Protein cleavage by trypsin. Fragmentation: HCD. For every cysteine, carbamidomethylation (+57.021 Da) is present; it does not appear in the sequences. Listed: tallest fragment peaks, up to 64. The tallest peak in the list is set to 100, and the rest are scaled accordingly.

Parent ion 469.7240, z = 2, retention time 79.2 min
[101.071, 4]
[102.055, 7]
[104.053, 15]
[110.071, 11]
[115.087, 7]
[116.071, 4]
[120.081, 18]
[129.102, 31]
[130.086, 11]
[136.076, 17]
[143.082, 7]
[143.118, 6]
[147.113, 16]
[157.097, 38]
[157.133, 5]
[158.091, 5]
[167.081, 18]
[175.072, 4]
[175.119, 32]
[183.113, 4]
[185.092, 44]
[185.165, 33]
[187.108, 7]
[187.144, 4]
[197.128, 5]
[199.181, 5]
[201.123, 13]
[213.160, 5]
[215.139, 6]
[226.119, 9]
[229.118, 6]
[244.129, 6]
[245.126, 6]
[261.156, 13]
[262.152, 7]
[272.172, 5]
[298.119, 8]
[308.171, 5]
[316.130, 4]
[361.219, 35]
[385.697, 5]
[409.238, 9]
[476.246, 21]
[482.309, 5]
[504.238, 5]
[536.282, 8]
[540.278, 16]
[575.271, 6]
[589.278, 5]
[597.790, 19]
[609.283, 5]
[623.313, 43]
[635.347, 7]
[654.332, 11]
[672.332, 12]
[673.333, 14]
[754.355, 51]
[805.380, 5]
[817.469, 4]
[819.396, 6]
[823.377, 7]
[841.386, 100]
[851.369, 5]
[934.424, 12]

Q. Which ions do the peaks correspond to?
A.
* 175.12 = y1 +R
* 262.15 = y2 +S
* 361.22 = y3 +V
* 476.25 = y4 +D
* 623.31 = y5 +F
* 754.36 = y6 +M
* 841.39 = y7 +S
* 185.09 = b2 +PS
* 316.13 = b3 +M
* 158.09 = y1-NH3
* 245.13 = y2-NH3
* 823.38 = y7-H2O
* 167.08 = b2-H2O
* 298.12 = b3-H2O
* 157.10 = a2
* 187.11 = internal VS
* 104.05 = imm M
* 120.08 = imm F

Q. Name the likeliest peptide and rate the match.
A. PSMFDVSR (99%)

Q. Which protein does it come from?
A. Heat shock protein 75 kDa, mitochondrial (TRAP1, Q12931), residues 350 to 357.